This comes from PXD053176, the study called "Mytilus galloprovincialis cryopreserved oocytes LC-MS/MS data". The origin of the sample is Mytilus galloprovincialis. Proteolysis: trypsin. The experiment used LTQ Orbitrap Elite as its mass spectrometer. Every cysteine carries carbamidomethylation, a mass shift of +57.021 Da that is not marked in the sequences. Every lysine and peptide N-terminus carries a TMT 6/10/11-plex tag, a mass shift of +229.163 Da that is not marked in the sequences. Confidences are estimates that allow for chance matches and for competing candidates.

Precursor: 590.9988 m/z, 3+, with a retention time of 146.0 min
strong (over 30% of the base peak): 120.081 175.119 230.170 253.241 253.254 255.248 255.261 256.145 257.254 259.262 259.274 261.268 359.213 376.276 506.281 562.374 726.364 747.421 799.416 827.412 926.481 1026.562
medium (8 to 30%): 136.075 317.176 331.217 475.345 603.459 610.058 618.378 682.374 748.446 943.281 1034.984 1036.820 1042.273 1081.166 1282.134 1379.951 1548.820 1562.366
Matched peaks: 376.28 y1 +K | 475.35 y2 +V | 562.37 y3 +S | 359.21 b1 +E | 506.28 b2 +F | 726.36 b4 +YG | 827.41 b5 +T | 926.48 b6 +V | 331.22 a1 | 799.42 a5 | 120.08 imm F | 136.08 imm Y | 230.17 cleaved tag
Best hit: EFYGTVPWSVK
Estimated probability: 99%
Modifications: only the fixed ones
Chemical formula: C80[13C]8H129N15[15N]2O21
Calculated mass: 1769.9758 Da
Precursor error: -0.7 ppm
Intensity explained: 36%
Species: Mytilus galloprovincialis